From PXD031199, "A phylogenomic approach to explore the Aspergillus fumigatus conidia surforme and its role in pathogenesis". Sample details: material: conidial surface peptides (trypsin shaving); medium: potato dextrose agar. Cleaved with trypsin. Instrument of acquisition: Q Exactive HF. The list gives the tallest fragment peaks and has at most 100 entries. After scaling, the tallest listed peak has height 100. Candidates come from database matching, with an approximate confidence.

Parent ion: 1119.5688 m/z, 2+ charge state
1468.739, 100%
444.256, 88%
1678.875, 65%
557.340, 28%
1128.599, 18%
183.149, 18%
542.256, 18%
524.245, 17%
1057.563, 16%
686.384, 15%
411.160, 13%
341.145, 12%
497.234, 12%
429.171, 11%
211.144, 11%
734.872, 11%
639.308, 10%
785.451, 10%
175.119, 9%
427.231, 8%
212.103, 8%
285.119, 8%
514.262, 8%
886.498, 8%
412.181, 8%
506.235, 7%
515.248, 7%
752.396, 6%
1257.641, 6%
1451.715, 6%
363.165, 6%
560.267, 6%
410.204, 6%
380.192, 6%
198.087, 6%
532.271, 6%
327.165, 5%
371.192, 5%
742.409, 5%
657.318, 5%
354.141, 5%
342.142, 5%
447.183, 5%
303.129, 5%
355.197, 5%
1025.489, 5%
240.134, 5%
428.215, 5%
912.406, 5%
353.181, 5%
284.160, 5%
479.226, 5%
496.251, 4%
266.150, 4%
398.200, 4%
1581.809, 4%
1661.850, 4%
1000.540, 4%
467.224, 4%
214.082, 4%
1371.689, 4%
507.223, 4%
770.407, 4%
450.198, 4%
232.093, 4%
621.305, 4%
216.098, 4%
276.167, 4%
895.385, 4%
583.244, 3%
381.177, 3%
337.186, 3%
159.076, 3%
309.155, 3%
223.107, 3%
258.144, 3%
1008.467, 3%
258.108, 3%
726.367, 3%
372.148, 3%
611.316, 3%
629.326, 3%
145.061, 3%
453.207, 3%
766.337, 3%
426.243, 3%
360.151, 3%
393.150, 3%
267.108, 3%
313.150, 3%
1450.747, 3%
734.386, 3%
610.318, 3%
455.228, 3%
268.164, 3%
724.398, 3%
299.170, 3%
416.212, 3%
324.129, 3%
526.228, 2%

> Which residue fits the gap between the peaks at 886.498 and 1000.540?
Delta = 114.042; match: asparagine (N) (residue mass 114.043).

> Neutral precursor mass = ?
The expression (m/z − 1.00728) × 2 evaluates to 2237.123 Da.

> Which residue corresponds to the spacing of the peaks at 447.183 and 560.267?
Observed difference: 113.084. Matching residue: leucine or isoleucine (L/I). Residue mass: 113.084.

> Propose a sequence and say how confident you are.
GSASGSLPIPNEAGNTVEIPATR, 0.99

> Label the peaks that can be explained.
- y(14)+, 1468.739
- y(4)+, 444.256
- y(16)+, 1678.875
- y(5)+, 557.340
- y(11)+, 1128.599
- LP-CO internal, 183.149
- b(7)-H2O+, 542.256
- y(10)+, 1057.563
- y(6)+, 686.384
- PNE internal, 341.145
- b(6)-H2O+, 429.171
- LP internal, 211.144
- y(14)++, 734.872
- b(8)-H2O+, 639.308
- y(7)+, 785.451
- y(1)+, 175.119
- y(4)-NH3+, 427.231
- PN internal, 212.103
- b(4)-H2O+, 285.119
- y(8)+, 886.498
- PNEA internal, 412.181
- b(9)-H2O+, 752.396
- y(12)+, 1257.641
- y(14)-NH3+, 1451.715
- b(7)+, 560.267
- b(3)-H2O+, 198.087
- a(7)+, 532.271
- a(9)+, 742.409
- b(8)+, 657.318
- b(5)-H2O+, 342.142
- b(6)+, 447.183
- b(4)+, 303.129
- GSLP internal, 355.197
- GSL-H2O internal, 240.134
- y(15)+, 1581.809
- y(16)-NH3+, 1661.850
- y(9)+, 1000.540
- SGS-H2O internal, 214.082
- y(13)+, 1371.689
- b(9)+, 770.407
- SGS internal, 232.093
- b(3)+, 216.098
- y(2)+, 276.167
- PNEAGN internal, 583.244
- SA internal, 159.076
- GSL internal, 258.144
- EAG internal, 258.108
- NEAG internal, 372.148
- y(12)++, 629.326
- b(2)+, 145.061
- y(4)-H2O+, 426.243
- b(5)+, 360.151

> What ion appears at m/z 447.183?
m/z 447.183 is due to b(6)+, that is, the first 6 residues (GSASGS), charge 1+.

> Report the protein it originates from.
Uncharacterized CDP-alcohol phosphatidyltransferase class-I family protein C22A12.08c (Aud_007181, A0A8H3RJG4, Aspergillus udagawae), residues 26 to 48 (shared; other genes: 3).